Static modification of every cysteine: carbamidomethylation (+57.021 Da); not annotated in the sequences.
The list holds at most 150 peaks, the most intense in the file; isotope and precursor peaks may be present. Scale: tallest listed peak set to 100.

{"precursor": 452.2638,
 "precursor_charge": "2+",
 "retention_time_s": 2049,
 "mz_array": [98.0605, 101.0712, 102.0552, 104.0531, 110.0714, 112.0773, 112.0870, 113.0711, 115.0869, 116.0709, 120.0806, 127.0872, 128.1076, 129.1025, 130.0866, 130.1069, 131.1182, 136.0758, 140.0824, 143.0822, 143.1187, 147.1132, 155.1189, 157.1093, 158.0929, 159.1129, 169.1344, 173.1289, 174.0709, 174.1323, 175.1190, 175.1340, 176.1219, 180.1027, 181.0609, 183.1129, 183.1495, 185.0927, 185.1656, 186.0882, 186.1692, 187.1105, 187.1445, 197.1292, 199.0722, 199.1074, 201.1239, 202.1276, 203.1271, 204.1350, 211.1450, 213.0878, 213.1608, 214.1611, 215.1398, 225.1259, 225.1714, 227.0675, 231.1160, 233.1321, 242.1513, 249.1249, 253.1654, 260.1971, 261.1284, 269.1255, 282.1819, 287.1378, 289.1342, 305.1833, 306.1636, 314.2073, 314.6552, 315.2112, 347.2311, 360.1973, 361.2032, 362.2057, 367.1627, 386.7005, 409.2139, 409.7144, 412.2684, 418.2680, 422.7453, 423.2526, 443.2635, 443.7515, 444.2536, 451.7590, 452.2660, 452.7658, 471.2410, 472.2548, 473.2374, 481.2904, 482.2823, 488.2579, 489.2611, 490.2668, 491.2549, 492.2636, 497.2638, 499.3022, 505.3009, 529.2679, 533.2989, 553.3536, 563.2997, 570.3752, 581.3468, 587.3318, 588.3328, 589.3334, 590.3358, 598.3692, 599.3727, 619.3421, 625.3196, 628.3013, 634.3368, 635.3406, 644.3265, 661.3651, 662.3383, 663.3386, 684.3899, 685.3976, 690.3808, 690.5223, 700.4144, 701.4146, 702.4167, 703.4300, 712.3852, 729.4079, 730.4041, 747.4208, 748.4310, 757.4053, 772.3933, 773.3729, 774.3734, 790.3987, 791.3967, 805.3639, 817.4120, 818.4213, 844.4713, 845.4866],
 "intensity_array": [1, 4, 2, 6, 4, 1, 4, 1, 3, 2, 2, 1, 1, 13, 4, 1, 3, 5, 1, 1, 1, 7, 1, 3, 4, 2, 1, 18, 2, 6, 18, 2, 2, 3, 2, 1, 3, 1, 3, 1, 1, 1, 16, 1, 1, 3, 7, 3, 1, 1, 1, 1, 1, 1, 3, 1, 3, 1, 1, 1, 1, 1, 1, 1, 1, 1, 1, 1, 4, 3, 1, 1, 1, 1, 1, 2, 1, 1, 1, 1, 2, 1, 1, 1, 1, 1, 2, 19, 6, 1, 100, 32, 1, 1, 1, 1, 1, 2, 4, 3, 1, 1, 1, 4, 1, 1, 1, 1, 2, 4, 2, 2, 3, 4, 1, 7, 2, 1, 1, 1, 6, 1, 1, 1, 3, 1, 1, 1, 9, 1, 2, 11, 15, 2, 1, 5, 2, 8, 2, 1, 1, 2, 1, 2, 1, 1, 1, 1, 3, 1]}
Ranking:
  RLAASVMR (99%)
Modified residues: none
Molecular formula: C37H70N14O10S
Mass error: +1.2 ppm
Intensity explained: 50%
Bonds covered: 7 of 7
From protein: Ribosomal protein L19 (RpL19, Q5UAR9)
Observed mass: 902.513 Da
Order not shown by the fragments: none
What each peak is: 175.12: y1 | 306.16: y2 | 492.26: y4 | 563.30: y5 | 634.34: y6 | 747.42: y7 | 412.27: b4 | 499.30: b5 | 598.37: b6 | 729.41: b7 | 157.11: y1-H2O | 158.09: y1-NH3 | 289.13: y2-NH3 | 253.17: b2-NH3 | 481.29: b5-H2O | 581.35: b6-NH3 | 712.39: b7-NH3 | 570.38: a6 | 701.41: a7 | 443.26: parent-H2O 2+ | 443.75: parent-NH3 2+ | 452.27: parent 2+ | 104.05: Imm-M | 112.09: Imm-R-NH3 | 176.12: y1 isotope | 444.25: parent-NH3 2+ isotope | 452.77: parent 2+ isotope | 599.37: b6 isotope | 635.34: y6 isotope | 748.43: y7 isotope

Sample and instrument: The sample was taken from Bombyx mori. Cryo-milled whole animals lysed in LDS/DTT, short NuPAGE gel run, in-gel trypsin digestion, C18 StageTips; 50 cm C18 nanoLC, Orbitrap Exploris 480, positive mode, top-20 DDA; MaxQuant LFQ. The sample: material: whole animal; time: pupa, day 3 post-pupation; stage: pupa. The protease used was trypsin. The mass spectrometer used was Orbitrap Exploris 480, with HCD as the fragmentation method.